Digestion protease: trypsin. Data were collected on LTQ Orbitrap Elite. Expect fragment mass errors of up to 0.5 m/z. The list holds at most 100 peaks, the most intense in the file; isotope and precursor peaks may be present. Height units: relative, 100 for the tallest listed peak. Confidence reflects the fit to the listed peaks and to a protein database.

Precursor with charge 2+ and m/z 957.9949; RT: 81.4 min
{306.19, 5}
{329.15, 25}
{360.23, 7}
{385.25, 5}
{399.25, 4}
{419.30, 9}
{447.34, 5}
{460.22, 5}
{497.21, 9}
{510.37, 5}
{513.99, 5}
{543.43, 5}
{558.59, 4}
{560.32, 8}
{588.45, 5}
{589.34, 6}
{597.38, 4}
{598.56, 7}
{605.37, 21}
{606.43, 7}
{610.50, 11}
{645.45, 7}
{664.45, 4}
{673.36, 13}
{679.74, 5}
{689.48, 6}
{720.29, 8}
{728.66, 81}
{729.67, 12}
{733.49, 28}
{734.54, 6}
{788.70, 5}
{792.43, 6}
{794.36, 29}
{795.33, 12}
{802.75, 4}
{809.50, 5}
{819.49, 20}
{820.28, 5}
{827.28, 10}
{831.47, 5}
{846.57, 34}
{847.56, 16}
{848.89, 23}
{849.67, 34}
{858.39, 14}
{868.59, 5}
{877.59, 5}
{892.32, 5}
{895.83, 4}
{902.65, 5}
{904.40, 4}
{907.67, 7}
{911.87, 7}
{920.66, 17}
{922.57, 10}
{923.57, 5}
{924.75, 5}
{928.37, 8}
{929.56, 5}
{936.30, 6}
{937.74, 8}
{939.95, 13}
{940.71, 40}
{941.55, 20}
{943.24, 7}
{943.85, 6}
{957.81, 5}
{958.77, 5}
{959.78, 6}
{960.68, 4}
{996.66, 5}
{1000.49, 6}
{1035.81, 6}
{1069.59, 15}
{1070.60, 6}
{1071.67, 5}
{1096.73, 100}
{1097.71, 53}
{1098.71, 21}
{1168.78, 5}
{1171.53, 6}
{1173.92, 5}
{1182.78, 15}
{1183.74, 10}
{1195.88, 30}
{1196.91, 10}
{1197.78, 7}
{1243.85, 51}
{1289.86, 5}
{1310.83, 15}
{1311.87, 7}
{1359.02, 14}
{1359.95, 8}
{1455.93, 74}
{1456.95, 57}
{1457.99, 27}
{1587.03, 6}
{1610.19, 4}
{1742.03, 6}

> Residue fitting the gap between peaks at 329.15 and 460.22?
Between the peaks lies a gap of 131.07, matching methionine (M), for which the residue mass is 131.04.

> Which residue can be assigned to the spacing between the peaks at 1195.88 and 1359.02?
It works out to 163.14, which fits tyrosine (Y) (residue mass 163.06).

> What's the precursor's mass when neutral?
Subtract 1.00728 from the m/z and multiply the result by 2: 1913.975 Da.

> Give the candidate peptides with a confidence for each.
AEQMPYVHLLQWLMR
Conf.: 90%

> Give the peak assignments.
y2 at 306.19, y3 at 419.30, y4 at 605.37, y5 at 733.49, y6 at 846.57, y8 at 1096.73, y9 at 1195.88, y9^2+ at 598.56, y10 at 1359.02, y11 at 1455.93, y11^2+ at 728.66, y12 at 1587.03, y12^2+ at 794.36, y13^2+ at 858.39, y14^2+ at 922.57, b3 at 329.15, b4 at 460.22, b6 at 720.29, b7 at 819.49, b9 at 1069.59, b10 at 1182.78, b11 at 1310.83, y4-NH3 at 588.45, y4 13C at 606.43, y5 13C at 734.54, y6 13C at 847.56, b9 13C at 1070.60, y8 13C at 1097.71, b10 13C at 1183.74, y9 13C at 1196.91, b11 13C at 1311.87, y10 13C at 1359.95, y11 13C at 1456.95

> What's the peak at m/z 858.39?
The ion y13^2+ accounts for m/z 858.39: the last 13 residues (QMPYVHLLQWLMR), charge 2+.

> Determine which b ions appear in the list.
b3, b4, b6, b7, b9, b10 and b11.

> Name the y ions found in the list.
y2, y3, y4, y5, y6, y8, y9, y10, y11, y12, y13 and y14.

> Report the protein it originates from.
Methyltransferase domain-containing protein (Tb10.70.5080, Q38BY6), residues 240 to 254.